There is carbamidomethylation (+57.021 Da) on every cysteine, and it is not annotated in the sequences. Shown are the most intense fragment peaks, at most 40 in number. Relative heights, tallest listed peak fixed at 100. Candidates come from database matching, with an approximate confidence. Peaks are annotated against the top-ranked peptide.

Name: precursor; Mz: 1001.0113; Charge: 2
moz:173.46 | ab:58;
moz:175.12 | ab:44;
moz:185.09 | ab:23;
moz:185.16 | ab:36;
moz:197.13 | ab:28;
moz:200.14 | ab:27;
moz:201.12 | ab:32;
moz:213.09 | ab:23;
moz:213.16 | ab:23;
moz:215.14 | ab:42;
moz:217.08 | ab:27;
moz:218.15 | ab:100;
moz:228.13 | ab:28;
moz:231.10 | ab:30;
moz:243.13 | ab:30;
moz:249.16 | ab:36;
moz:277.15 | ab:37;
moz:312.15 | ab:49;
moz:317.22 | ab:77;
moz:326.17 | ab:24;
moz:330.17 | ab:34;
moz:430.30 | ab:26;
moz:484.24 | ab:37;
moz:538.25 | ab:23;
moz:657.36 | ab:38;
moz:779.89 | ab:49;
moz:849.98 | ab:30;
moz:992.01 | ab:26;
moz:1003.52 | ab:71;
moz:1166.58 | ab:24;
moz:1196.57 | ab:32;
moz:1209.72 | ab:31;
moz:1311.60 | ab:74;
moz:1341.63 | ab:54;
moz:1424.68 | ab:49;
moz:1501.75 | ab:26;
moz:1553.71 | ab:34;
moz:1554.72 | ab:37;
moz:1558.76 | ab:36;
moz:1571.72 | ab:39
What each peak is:
218.15  y2 +AK
317.22  y3 +V
430.30  y4 +I
1166.58  y10
1501.75  y13 +PTH
779.89  y14(2+) +G
217.08  b2 +ES
330.17  b3 +L
1341.63  b12
1571.72  b14 +TE
200.14  y2-18
201.12  y2-17
312.15  b3-18
538.25  b10-18(2+)
1553.71  b14-18
992.01  p-18(2+)
185.16  IV-28 internal
213.09  ET-18 internal
213.16  IV internal
215.14  EI-28 internal
231.10  ET internal
243.13  EI internal
1554.72  b14-18 isotope
Call: ESLLGPTHEETFTEIVAK
Reliability: confident
Modifications: none | Calculated monoisotopic mass: 2000.0102 Da | Mass error: -1.1 ppm | Intensity explained: 56% | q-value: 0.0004 | Neutral mass: 2000.008 Da | Stretches of unproven order: E1-S2, P6-H8, E9-F12, T13-E14, A17-K18

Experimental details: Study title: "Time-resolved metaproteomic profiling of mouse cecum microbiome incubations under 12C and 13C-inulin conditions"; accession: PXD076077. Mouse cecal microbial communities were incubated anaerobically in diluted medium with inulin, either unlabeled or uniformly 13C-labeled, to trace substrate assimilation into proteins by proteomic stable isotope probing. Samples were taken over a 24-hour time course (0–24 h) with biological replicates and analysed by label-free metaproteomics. Cleaved with trypsin. Setup: Orbitrap Fusion, HCD.